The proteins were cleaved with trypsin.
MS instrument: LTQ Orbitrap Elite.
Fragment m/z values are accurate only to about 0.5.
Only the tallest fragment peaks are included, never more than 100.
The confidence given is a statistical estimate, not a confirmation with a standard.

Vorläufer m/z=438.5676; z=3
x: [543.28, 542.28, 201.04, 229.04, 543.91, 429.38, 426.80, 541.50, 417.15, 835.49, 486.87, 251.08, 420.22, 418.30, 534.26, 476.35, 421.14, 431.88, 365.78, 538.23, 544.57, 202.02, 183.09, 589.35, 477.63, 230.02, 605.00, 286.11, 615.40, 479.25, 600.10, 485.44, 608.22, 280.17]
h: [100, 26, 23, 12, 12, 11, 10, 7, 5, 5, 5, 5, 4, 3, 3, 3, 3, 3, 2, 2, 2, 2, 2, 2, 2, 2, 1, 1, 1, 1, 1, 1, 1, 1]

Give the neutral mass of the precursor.
Neutral mass: 1312.681 Da; formula: (m/z − 1.00728) × 3.

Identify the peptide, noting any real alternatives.
* DLLHPSLEEEK[Label:2H(4)] (confidence 0.99)

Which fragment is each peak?
201.04 a2, 229.04 b2, 486.87 y8^2+, 534.26 y9-H2O^2+, 538.23 y4, 543.28 y9^2+, 835.49 y7

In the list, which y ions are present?
y4, y7, y8 and y9.